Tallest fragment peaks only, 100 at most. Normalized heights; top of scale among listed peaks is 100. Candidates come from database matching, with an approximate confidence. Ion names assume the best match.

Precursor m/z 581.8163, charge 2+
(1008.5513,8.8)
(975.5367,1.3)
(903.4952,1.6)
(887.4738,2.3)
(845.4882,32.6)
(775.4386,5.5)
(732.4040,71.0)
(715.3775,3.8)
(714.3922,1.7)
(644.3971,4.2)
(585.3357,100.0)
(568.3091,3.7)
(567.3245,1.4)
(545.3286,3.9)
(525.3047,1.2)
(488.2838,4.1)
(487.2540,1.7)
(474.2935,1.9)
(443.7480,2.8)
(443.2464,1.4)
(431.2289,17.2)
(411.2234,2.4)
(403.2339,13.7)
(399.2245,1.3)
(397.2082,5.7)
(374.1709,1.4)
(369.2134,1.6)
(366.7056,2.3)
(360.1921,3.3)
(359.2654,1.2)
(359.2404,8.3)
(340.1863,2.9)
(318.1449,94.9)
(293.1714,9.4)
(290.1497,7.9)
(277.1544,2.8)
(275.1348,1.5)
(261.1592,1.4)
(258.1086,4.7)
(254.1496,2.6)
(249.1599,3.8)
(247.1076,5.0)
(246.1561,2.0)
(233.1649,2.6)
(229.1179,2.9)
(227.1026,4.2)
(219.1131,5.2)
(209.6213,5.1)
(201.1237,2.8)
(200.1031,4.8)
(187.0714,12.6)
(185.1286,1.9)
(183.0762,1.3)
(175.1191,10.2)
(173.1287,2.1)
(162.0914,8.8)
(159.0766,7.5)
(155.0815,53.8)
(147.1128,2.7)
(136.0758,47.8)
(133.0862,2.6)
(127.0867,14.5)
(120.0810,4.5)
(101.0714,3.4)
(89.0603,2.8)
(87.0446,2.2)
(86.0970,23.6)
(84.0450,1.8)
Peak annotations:
| m/z | ion |
|---|---|
| 175.1191 | y1 +R |
| 246.1561 | y2 +A |
| 359.2404 | y3 +I |
| 488.2838 | y4 +E |
| 585.3357 | y5 +P |
| 293.1714 | y5++ |
| 732.4040 | y6 +F |
| 366.7056 | y6++ |
| 845.4882 | y7 +L |
| 1008.5513 | y8 +Y |
| 155.0815 | b2 +[+26.0157]-AG |
| 318.1449 | b3 +Y |
| 431.2289 | b4 +L |
| 567.3245 | y5-H2O |
| 568.3091 | y5-NH3 |
| 714.3922 | y6-H2O |
| 715.3775 | y6-NH3 |
| 127.0867 | a2 |
| 290.1497 | a3 |
| 403.2339 | a4 |
| 185.1286 | int. IA |
| 227.1026 | int. PE |
| 233.1649 | int. LF-CO |
| 249.1599 | int. YL-CO |
| 261.1592 | int. LF |
| 277.1544 | int. YL |
| 340.1863 | int. PEI |
| 374.1709 | int. FPE |
| 411.2234 | int. PEIA |
| 487.2540 | int. LFPE |
| 84.0450 | immonium E-H2O |
| 86.0970 | immonium L/I |
| 120.0810 | immonium F |
| 136.0758 | immonium Y |
Top hit: [+26.0157]-AGYLFPEIAR
Probability correct: 90%
Modified residues: an acetaldehyde adduct on the N-terminus | Calculated monoisotopic mass: 1161.6182 Da | Mass error: -0.2 ppm | Explained intensity: 82% | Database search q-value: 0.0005 | Protein: LL-diaminopimelate aminotransferase (dapL, Q55828) | Position in protein: 13-22 | Taxon: Synechocystis sp. | Measured neutral mass: 1161.618 Da | Order taken from the database: A1-G2

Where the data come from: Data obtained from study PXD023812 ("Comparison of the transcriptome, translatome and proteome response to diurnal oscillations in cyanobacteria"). organism=Synechocystis sp. PCC 6803 substr. GT-I. Sample details: strain: PCC 6803 substrain GT-I; material: cells; medium: BG-11; setting: turbidostat photobioreactor, artificial day-night light regime, 7% CO2. The enzyme used for digestion was trypsin. MS instrument: Q Exactive HF | fragmentation: HCD.